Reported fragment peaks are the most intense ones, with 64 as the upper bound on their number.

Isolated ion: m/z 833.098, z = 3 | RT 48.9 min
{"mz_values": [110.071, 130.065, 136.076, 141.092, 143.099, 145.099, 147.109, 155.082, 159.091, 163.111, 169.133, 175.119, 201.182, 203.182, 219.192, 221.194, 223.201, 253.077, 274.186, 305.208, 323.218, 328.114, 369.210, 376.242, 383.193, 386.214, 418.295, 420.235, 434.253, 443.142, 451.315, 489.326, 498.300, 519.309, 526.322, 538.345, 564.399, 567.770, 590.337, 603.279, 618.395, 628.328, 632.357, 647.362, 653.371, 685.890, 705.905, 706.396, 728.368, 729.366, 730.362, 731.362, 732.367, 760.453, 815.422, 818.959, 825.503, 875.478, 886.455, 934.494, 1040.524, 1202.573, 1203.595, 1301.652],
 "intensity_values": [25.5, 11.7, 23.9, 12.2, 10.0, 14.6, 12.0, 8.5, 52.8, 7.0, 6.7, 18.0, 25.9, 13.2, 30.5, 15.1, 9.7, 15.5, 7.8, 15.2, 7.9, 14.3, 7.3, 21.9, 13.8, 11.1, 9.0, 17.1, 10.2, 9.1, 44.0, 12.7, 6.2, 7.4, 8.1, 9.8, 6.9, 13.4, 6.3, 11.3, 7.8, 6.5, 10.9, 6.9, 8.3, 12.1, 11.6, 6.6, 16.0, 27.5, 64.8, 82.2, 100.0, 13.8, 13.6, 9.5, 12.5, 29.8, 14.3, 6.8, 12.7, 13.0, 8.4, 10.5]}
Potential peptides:
* (itraq8)-DVAGIDPDDVWNASSSLK(itraq8) [strong, 90%]
PTMs: an iTRAQ 8-plex tag on the N-terminus and an iTRAQ 8-plex tag on K18; Share of listed intensity explained: 25%; Cleavages seen: 11 of 17; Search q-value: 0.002; Precursor neutral mass: 2496.272 Da; Residues the ladder does not order: P7-D9, W11-A13
Assigned peaks: [(159.09, "Imm-W"), (451.32, "y(1)+"), (875.48, "b(6)+"), (420.24, "b(1)+"), (305.21, "tag ion"), (328.11, "DPD internal"), (383.19, "GIDP internal"), (760.45, "b(5)+"), (1202.57, "b(9)+"), (825.50, "y(5)+"), (1301.65, "b(10)+"), (274.19, "y(2)-NH3++"), (519.31, "b(2)+"), (564.40, "y(2)+"), (647.36, "b(4)+"), (590.34, "b(3)+")]

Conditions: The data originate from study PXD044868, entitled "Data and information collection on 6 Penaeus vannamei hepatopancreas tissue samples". The sample material stems from Penaeus vannamei. Sample conditions: material: hepatopancreas; treatment: white spot syndrome virus infection; time: 12 h post infection. Protease: trypsin. Tandem mass spectra were obtained on Q Exactive HF.